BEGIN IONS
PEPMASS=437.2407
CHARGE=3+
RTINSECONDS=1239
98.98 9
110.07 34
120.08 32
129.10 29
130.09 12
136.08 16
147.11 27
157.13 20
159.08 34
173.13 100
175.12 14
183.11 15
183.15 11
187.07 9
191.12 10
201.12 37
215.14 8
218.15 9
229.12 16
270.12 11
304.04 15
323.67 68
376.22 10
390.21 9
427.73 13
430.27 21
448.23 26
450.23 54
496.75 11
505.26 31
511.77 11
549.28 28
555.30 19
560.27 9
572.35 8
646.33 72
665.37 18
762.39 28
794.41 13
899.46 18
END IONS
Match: SLPLHGETVASAK [0.99]
PTMs: none
Elemental formula: C57H96N16O19
Calculated monoisotopic mass: 1308.7038 Da
Mass error: -2.7 ppm
Explained intensity: 42%
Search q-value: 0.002
From protein: Ribokinase (TGME49_305030, S8EYE9)
Position in protein: 56-68
Taxon: Toxoplasma gondii
Measured neutral mass: 1308.700 Da
Explained peaks:
110.07 immonium H
129.10 y1-H2O
130.09 y1-NH3
147.11 y1
173.13 a2
183.11 b2-H2O
201.12 b2
218.15 y2
376.22 y4
450.23 y9++
555.30 y11++
762.39 y8
899.46 y9

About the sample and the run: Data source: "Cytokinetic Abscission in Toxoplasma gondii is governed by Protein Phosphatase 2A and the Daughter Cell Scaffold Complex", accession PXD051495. Sample source (organism): Toxoplasma gondii. The proteins underwent trypsin digestion. Data acquired on Q Exactive HF.